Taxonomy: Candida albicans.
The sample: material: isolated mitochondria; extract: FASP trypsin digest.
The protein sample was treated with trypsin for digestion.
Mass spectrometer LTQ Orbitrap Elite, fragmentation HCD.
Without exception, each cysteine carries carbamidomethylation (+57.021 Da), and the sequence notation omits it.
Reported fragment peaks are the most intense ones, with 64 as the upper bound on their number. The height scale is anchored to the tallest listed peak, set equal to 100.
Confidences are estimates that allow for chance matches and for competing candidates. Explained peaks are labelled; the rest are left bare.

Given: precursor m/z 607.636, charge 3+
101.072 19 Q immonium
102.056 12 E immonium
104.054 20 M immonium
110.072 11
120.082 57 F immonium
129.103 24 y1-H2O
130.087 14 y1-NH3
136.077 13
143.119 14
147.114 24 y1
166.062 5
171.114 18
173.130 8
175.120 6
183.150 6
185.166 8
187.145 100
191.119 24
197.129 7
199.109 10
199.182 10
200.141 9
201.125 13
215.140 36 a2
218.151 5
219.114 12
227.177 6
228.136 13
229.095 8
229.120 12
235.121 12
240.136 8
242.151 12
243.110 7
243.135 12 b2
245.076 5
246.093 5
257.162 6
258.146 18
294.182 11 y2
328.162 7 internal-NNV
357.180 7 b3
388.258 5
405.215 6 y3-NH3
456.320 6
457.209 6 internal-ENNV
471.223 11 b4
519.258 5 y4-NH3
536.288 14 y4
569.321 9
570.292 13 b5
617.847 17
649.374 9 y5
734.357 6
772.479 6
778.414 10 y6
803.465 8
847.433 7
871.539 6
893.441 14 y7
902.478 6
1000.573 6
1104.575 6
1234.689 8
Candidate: IENNVMNLDEINQFK - confident
Mods: none
Elemental formula: C78H125N21O27S
Explained intensity: 40%
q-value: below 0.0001
Protein's organism: Candida albicans
Observed mass: 1819.886 Da